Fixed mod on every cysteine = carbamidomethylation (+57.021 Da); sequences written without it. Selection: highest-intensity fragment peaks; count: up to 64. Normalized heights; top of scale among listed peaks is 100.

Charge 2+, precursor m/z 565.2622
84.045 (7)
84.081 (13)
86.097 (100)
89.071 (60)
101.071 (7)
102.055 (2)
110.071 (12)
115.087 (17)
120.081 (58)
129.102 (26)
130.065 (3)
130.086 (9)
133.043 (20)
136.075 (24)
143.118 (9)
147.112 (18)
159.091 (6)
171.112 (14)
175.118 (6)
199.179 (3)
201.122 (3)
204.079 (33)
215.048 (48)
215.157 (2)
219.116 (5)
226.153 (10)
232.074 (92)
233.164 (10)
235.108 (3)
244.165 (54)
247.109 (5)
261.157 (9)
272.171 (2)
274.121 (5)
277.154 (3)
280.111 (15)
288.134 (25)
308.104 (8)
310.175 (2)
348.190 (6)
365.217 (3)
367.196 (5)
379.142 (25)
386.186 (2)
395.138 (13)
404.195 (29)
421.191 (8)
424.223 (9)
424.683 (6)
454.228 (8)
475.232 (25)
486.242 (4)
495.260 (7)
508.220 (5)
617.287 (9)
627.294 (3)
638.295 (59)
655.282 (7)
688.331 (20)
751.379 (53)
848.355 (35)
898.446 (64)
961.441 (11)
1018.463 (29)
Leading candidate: ACFLYACPK
Confidence: almost certain, 99%
Molecular formula: C51H76N12O13S2
Mass error: +0.2 ppm
Bonds covered: 7 of 8
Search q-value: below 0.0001
Organism: Nasonia vitripennis
Precursor neutral mass: 1128.510 Da
Order not shown by the fragments: A1-C2
Fragment annotation:
86.097: L/I immonium
232.074: b2
898.446: y7
638.295: y5
120.081: F immonium
244.165: y2
751.379: y6
204.079: a2
404.195: y3
129.102: y1-H2O
475.232: y4
379.142: b3
136.075: Y immonium
133.043: C(cam) immonium
147.112: y1
280.111: internal CF-CO
84.081: K-NH3 immonium
395.138: internal YAC
233.164: internal FL-CO
226.153: y2-H2O
261.157: internal FL
130.086: y1-NH3
424.223: internal FLY
421.191: internal CFL
308.104: internal CF
495.260: internal FLYA
348.190: internal LYA
508.220: internal LYAC
277.154: internal LY
235.108: internal YA
386.186: y3-H2O

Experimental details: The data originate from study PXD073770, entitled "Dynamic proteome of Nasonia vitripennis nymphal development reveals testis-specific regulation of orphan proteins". The sample originates from Nasonia vitripennis. Protein cleavage by trypsin. For these measurements the instrument was Q Exactive HF.